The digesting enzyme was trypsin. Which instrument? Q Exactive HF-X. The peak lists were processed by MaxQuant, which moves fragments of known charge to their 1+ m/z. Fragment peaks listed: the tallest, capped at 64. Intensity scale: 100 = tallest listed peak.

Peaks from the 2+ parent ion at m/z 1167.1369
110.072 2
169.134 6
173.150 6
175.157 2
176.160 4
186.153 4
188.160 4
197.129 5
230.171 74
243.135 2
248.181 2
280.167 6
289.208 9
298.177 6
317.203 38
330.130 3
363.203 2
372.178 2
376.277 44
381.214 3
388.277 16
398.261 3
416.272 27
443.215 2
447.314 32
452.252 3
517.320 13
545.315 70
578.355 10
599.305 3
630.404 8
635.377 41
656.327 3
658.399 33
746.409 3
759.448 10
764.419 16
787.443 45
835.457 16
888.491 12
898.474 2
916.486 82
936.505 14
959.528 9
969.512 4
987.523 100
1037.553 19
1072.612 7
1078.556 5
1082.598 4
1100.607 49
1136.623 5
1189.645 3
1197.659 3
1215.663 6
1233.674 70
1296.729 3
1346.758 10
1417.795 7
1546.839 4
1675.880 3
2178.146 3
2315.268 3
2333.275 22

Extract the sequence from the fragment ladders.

The precursor, m/z 1167.1369 with charge state 2+, has neutral mass 2332.259 Da.

The y series goes from the C-terminus, and its starting value is water plus a proton (19.018):
y1 376.277: +357.259 = K(+229.16)
y2 447.314: +71.037 = A
y3 578.355: +131.041 = M
y4 635.377: +57.022 = G
y5 764.419: +129.042 = E
y6 835.457: +71.038 = A
y7 936.505: +101.048 = T
y8 1037.553: +101.048 = T
y9 1136.623: +99.070 = V
y10 1233.674: +97.051 = P
y11 1346.758: +113.084 = L/I
y12 1417.795: +71.037 = A
y13 1546.839: +129.044 = E
y14 1675.880: +129.041 = E
Remaining mass between the last y ion and MH+: 657.39 = residues left unassigned

b ions in order from the N-terminus, measured from a proton (1.007):
b1 317.203: +316.196 = S with the terminal +229.16
b2 416.272: +99.069 = V
b3 545.315: +129.043 = E
b4 658.399: +113.084 = L/I
b5 787.443: +129.044 = E
b6 916.486: +129.043 = E
b7 987.523: +71.037 = A
b8 1100.607: +113.084 = L/I
b9 1197.659: +97.052 = P
b10 1296.729: +99.070 = V

(+229.16)-SVELEEALPVTTAEGMAK(+229.16) is the matched peptide, and its calculated mass is 2332.260 Da. The mass differences alone cannot distinguish L from I.

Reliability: confident, 99%
Assigned peaks:
987.523 → b7
916.486 → b6
230.171 → whole tag
1233.674 → y10
545.315 → b3
1100.607 → b8
787.443 → b5
376.277 → y1
635.377 → y4
317.203 → b1
658.399 → b4
447.314 → y2
416.272 → b2
2333.275 → precursor
1037.553 → y8
764.419 → y5
388.277 → a2
835.457 → y6
936.505 → y7
517.320 → a3
888.491 → a6
1346.758 → y11
578.355 → y3
759.448 → a5
959.528 → a7
289.208 → a1
630.404 → a4
1072.612 → a8
1417.795 → y12
298.177 → internal PVT
1215.663 → y10-H2O
169.134 → internal PV-CO
280.167 → internal PVT-H2O
197.129 → internal PV
1136.623 → y9
969.512 → b7-H2O
1082.598 → b8-H2O
1546.839 → y13
1296.729 → b10
398.261 → b2-H2O
1675.880 → y14
1197.659 → b9
599.305 → internal PVTTAE
330.130 → internal EEA
746.409 → y5-H2O
372.178 → internal ELE
243.135 → internal EL
898.474 → b6-H2O
443.215 → internal LEEA